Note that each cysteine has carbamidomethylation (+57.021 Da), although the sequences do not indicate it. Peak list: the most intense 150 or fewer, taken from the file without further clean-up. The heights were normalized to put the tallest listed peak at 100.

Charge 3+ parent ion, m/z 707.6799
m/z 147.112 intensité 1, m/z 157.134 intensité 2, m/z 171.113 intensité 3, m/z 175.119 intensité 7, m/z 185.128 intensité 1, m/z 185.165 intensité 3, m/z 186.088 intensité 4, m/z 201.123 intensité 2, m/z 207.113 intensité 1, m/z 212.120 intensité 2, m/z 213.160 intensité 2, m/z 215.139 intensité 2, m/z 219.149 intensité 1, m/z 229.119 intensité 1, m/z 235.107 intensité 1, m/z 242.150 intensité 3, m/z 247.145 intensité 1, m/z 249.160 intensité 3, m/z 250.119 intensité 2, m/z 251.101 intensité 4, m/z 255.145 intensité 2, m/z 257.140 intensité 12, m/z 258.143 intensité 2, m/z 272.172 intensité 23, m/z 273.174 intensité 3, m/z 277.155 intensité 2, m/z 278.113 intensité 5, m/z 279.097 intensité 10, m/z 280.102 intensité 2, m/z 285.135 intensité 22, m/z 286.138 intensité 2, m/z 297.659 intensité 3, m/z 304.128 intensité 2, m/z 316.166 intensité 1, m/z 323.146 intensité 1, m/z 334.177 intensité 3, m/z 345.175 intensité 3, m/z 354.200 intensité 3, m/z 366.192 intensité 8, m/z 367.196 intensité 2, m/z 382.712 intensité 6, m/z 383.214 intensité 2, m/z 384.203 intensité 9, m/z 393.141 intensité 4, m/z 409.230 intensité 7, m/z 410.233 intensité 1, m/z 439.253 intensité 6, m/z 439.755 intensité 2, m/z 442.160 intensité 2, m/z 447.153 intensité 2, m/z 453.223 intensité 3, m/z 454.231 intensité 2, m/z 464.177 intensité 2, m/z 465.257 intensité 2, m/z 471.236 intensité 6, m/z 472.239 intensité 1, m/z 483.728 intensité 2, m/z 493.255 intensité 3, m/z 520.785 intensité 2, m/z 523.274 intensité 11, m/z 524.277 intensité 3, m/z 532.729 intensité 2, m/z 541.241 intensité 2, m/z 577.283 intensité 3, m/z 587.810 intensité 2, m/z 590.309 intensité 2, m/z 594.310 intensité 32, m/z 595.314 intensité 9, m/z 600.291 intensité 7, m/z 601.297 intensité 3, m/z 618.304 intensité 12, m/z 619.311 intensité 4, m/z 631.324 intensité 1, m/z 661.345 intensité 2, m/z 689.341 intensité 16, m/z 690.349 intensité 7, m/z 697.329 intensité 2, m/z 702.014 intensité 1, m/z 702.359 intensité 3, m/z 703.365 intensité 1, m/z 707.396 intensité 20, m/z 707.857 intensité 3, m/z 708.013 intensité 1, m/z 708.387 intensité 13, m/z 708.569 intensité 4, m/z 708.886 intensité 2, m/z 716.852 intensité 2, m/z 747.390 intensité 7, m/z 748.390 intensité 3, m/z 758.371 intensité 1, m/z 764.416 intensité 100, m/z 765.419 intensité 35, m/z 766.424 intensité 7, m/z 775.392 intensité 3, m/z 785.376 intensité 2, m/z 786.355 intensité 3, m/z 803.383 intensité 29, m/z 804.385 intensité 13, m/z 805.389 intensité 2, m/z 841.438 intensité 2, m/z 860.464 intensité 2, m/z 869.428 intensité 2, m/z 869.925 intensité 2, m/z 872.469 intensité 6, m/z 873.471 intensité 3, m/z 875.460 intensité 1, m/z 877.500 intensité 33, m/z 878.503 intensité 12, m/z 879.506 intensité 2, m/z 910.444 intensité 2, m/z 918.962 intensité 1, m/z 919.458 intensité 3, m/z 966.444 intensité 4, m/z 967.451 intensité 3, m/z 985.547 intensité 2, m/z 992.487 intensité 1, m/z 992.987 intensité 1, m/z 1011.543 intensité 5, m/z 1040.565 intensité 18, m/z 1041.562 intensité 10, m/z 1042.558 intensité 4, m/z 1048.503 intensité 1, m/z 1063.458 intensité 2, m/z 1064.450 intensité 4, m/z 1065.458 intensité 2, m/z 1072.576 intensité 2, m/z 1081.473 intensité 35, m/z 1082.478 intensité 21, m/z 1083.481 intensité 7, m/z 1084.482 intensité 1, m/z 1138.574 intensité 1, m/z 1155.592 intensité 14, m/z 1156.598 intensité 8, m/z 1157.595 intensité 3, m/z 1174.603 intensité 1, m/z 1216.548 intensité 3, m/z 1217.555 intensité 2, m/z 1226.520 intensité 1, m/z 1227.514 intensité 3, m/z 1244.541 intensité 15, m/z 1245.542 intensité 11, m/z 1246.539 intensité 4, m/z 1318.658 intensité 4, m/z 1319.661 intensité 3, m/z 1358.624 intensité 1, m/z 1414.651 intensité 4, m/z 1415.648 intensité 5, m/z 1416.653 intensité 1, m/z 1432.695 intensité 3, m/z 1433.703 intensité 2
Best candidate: HFVSFANYDYLGLANHPR
How sure: confident, 99%
Modifications: none | Calculated mass: 2120.0228 Da | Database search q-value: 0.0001 | Neutral mass: 2120.018 Da
Assigned peaks:
  157.134 internal LA-CO
  171.113 internal LG
  175.119 y(1)+
  185.128 internal LA
  186.088 internal AN
  207.113 internal SF-CO
  219.149 internal FV-CO
  235.107 internal SF
  242.150 internal GLA
  247.145 internal FV
  249.160 internal YL-CO
  250.119 internal NY-CO
  251.101 internal YD-CO
  255.145 y(2)-NH3+
  257.140 a(2)+
  258.143 a(2)+ isotope
  272.172 y(2)+
  273.174 y(2)+ isotope
  277.155 internal YL
  278.113 internal NY
  279.097 internal YD
  280.102 internal YD isotope
  285.135 b(2)+
  286.138 b(2)+ isotope
  297.659 y(5)++
  316.166 internal FVS-H2O
  323.146 internal ANH
  334.177 internal FVS
  345.175 b(6)++
  354.200 y(6)++
  366.192 b(3)-H2O+
  367.196 b(3)-H2O+ isotope
  382.712 y(7)++
  383.214 y(7)++ isotope
  384.203 b(3)+
  393.141 internal NYD
  409.230 y(3)+
  410.233 y(3)+ isotope
  439.253 y(8)++
  439.755 y(8)++ isotope
  442.160 internal YDY
  453.223 b(4)-H2O+
  464.177 internal ANYD
  471.236 b(4)+
  472.239 b(4)+ isotope
  483.728 b(8)++
  520.785 y(9)++
  523.274 y(4)+
  524.277 y(4)+ isotope
  532.729 b(9)-NH3++
  541.241 b(9)++
  577.283 y(5)-NH3+
  590.309 a(5)+
  594.310 y(5)+
  595.314 y(5)+ isotope
  600.291 b(5)-H2O+
  601.297 b(5)-H2O+ isotope
  618.304 b(5)+
  619.311 b(5)+ isotope
  661.345 a(6)+
  689.341 b(6)+
  690.349 b(6)+ isotope
  716.852 y(12)++
  747.390 y(7)-NH3+
  748.390 y(7)-NH3+ isotope
  764.416 y(7)+
  765.419 y(7)+ isotope
  766.424 y(7)+ 2nd isotope
  775.392 a(7)+
  785.376 b(7)-H2O+
  786.355 b(7)-NH3+
  803.383 b(7)+
  804.385 b(7)+ isotope
  805.389 b(7)+ 2nd isotope
  869.428 y(15)++
  869.925 y(15)++ isotope
  877.500 y(8)+
  878.503 y(8)+ isotope
  879.506 y(8)+ 2nd isotope
  910.444 y(16)-NH3++
  918.962 y(16)++
  966.444 b(8)+
  967.451 b(8)+ isotope
  992.487 y(17)++
  992.987 y(17)++ isotope
  1040.565 y(9)+
  1041.562 y(9)+ isotope
  1042.558 y(9)+ 2nd isotope
  1063.458 b(9)-H2O+
  1064.450 b(9)-NH3+
  1065.458 b(9)-NH3+ isotope
  1081.473 b(9)+
  1082.478 b(9)+ isotope
  1083.481 b(9)+ 2nd isotope
  1084.482 b(9)+ 3rd isotope
  1138.574 y(10)-NH3+
  1155.592 y(10)+
  1156.598 y(10)+ isotope
  1157.595 y(10)+ 2nd isotope
  1216.548 a(10)+
  1217.555 a(10)+ isotope
  1226.520 b(10)-H2O+
  1227.514 b(10)-NH3+
  1244.541 b(10)+
  1245.542 b(10)+ isotope
  1246.539 b(10)+ 2nd isotope
  1318.658 y(11)+
  1319.661 y(11)+ isotope
  1414.651 b(12)+
  1415.648 b(12)+ isotope
  1416.653 b(12)+ 2nd isotope
  1432.695 y(12)+
  1433.703 y(12)+ isotope

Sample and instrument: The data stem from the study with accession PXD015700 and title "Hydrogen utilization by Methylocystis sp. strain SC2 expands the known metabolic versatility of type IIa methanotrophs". The sample was prepared from Methylocystis hydrogenophila. Sample details: strain: SC2; material: cells. Digestion: trypsin. Measurements were performed with Q Exactive as the instrument.